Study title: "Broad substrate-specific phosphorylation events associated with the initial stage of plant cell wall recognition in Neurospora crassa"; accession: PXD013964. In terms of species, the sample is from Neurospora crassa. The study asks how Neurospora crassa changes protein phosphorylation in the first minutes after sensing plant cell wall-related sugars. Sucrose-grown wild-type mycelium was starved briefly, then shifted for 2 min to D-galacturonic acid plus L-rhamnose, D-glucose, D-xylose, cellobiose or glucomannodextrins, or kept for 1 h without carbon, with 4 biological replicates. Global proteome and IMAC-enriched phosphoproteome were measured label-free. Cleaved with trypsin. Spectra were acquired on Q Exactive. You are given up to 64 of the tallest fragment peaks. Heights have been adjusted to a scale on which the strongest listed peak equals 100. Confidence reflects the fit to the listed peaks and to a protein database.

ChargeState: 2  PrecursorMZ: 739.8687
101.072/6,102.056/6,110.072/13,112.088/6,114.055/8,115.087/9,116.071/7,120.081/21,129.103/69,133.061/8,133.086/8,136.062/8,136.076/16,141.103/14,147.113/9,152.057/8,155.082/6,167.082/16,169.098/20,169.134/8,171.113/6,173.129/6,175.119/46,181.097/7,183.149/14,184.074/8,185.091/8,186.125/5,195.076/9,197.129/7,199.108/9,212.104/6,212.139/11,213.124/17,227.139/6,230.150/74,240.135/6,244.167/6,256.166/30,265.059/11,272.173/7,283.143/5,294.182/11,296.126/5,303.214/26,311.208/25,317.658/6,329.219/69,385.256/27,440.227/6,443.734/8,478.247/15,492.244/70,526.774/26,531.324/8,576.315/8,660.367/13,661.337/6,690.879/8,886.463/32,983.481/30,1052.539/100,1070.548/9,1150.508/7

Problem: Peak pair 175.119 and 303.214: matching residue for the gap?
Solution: It works out to 128.095, which fits lysine (K) (residue mass 128.095).

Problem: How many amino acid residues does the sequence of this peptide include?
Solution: Peptide length = 12 residues.

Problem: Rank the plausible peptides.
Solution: TKVPS(ph)PEEVEKR
Assignment confidence: confident
Other possibilities: n/a

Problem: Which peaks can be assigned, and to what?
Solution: imm E 102.06; imm R-17 112.09; VP-28 internal 169.13; y1 175.12; VP internal 197.13; b2-18 212.14; b2-17 213.12; b2 230.15; PS(ph) internal 265.06; y2 303.21; b3-18 311.21; b3 329.22; y7^2+ 443.73; y8-98^2+ 478.25; y9-98^2+ 526.77; y4 531.32; y5 660.37; parent-98^2+ 690.88; y7 886.46; y9-98 1052.54; y9 1150.51

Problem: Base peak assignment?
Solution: The peak at m/z 1052.539 is the ion y9-98, which here means the last 9 residues (PSPEEVEKR), charge 1+ after loss of phosphoric acid.